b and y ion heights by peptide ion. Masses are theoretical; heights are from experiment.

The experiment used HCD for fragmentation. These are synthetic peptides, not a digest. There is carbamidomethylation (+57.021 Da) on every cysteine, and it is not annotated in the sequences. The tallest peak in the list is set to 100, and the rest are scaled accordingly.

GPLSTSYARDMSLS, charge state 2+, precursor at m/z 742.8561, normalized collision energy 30
106.050 3 y1
155.081 90 b2
219.134 16 y2
268.166 41 b3
306.166 4 y3
355.198 24 b4
437.206 2 y4
456.245 4 b5
524.757 7 b10(2+)
543.277 5 b6
590.277 4 b11(2+)
633.793 10 b12(2+)
690.335 4 b13(2+)
708.334 15 y6
714.345 6 y13(2+)
779.372 26 y7
933.479 5 b9
942.435 34 y8
1029.467 73 y9
1048.506 8 b10
1130.515 69 y10
1179.546 12 b11
1217.547 100 y11
1266.578 27 b12
1330.631 23 y12

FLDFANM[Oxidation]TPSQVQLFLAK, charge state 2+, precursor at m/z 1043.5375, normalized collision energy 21
218.150 13 y2
331.234 19 y3
376.187 22 b3
478.302 27 y4
594.292 16 b5
708.335 17 b6
719.445 22 y6
855.948 18 y15(2+)
956.418 27 b8
1130.657 100 y10
1231.704 47 y11
1378.740 25 y12
1492.783 25 y13

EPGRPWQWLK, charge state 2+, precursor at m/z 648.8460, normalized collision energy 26
147.113 37 y1
260.197 19 y2
426.212 4 b7(2+)
446.276 8 y3
519.251 7 b8(2+)
574.335 4 y4
575.793 11 b9(2+)
584.325 100 y9(2+)
851.416 9 b7
857.467 7 y6
1037.495 15 b8
1150.579 19 b9

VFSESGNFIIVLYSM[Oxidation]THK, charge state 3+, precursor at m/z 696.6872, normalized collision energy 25
147.113 6 y1
247.144 35 b2
334.176 7 b3
532.255 4 y4
769.905 6 y13(2+)
782.350 13 y6
813.421 20 y14(2+)
877.943 6 y15(2+)
895.434 16 y7
921.459 100 y16(2+)
994.503 22 y8
994.993 20 y17(2+)
1107.587 13 y9

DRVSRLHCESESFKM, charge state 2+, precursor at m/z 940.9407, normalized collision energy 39
272.135 25 b2
278.153 74 y2
425.222 10 y3
432.744 21 b7(2+)
458.236 6 b4
512.254 17 y4
577.280 23 b9(2+)
614.337 13 b5
685.318 43 b11(2+)
728.328 12 y6
728.833 12 b12(2+)
802.368 11 b13(2+)
866.415 100 b14(2+)
883.427 85 y14(2+)

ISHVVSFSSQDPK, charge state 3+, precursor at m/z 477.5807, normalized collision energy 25
147.113 10 y1
201.123 3 b2
244.166 100 y2
331.161 10 y6(2+)
338.182 14 b3
359.193 7 y3
429.229 7 b8(2+)
437.251 16 b4
472.745 3 b9(2+)
487.251 8 y4
536.319 15 b5
574.283 52 y5
623.351 25 b6
659.325 6 y12(2+)
661.315 81 y6
770.420 10 b7
808.384 7 y7
857.452 3 b8
895.416 7 y8

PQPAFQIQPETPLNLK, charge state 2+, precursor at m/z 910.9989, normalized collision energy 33
147.113 6 y1
226.119 69 b2
260.197 6 y2
323.171 3 b3
374.240 11 y3
394.208 11 b4
541.277 8 b5
584.377 44 y5
669.336 9 b6
714.398 1 y12(2+)
782.420 8 b7
798.443 14 y14(2+)
814.467 2 y7
910.478 15 b8
911.520 100 y8
1039.578 16 y9
1152.662 17 y10
1237.621 3 b11
1280.721 8 y11
1427.789 9 y12
1498.826 3 y13
1595.879 22 y14

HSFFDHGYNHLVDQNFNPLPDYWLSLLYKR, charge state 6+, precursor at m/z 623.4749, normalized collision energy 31
175.119 23 y1
225.098 10 b2
303.214 4 y2
386.164 4 b6(2+)
414.841 6 b10(3+)
452.535 6 b11(3+)
466.277 12 y3
485.266 5 y11(3+)
485.558 4 b12(3+)
519.235 3 b4
523.901 19 b13(3+)
553.228 5 b9(2+)
566.587 32 b14(3+)
579.361 10 y4
604.601 57 b15(3+)
621.356 15 y9(2+)
621.757 24 b10(2+)
634.262 10 b5
653.624 6 b16(3+)
678.299 14 b11(2+)
691.638 9 b17(3+)
692.445 10 y5
727.396 100 y11(2+)
779.477 46 y6
785.347 19 b13(2+)
832.464 14 y13(2+)
849.376 22 b14(2+)
892.561 37 y7
906.398 35 b15(2+)
979.932 7 b16(2+)
1078.641 16 y8
1241.704 8 y9
1356.731 5 y10
1453.784 6 y11
1454.743 5 y23(2+)

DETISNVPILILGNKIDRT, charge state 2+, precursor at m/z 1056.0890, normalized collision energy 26
245.077 13 b2
276.167 31 y2
346.124 45 b3
391.194 14 y3
459.209 23 b4
504.278 17 y4
546.241 11 b5
632.373 5 y5
660.284 13 b6
676.917 10 y12(2+)
726.451 4 y13(2+)
746.416 5 y6
759.352 100 b7
803.437 34 y7
826.988 4 y15(2+)
916.521 39 y8
918.509 22 b17(2+)
1029.605 16 y9
1142.689 8 y10
1352.826 48 y12

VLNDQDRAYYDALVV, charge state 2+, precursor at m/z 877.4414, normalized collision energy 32
213.160 39 b2
217.155 32 y2
327.203 6 b3
442.230 4 b4
456.730 4 b8(2+)
538.262 13 b9(2+)
619.794 9 b10(2+)
677.307 100 b11(2+)
712.826 22 b12(2+)
841.416 6 b7
912.453 16 b8
913.467 5 y8
1075.517 31 b9
1238.580 8 b10
1353.607 48 b11
1424.644 74 b12
1537.728 38 b13